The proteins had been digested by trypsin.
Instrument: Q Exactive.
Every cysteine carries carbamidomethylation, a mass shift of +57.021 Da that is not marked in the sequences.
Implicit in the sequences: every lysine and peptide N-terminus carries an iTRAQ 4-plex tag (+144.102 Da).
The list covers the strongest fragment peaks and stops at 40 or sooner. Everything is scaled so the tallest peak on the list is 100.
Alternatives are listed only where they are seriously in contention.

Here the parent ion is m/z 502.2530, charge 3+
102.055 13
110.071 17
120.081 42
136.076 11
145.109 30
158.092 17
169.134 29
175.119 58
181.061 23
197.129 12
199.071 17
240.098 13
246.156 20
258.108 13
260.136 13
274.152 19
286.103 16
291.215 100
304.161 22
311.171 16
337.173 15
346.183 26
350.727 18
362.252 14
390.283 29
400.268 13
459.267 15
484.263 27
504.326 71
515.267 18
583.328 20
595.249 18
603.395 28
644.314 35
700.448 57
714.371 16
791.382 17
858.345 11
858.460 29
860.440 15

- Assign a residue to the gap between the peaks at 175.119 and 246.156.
  A gap of 71.037 fits alanine (A), residue mass 71.037.

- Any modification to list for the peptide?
  No, nothing to report.

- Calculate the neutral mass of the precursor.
  It is 1503.737 Da, since (m/z − 1.00728) × 3 gives that value.

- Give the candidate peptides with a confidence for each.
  {"NQQEFMVTHAR": "99%"}

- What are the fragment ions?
  175.119: y1 | 246.156: y2 | 484.263: y4 | 583.328: y5 | 714.371: y6 | 515.267: b3 | 644.314: b4 | 791.382: b5 | 158.092: y1-NH3 | 102.055: imm(E) | 110.071: imm(H) | 120.081: imm(F) | 145.109: tag ion

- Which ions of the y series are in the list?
  y1, y2, y4, y5 and y6.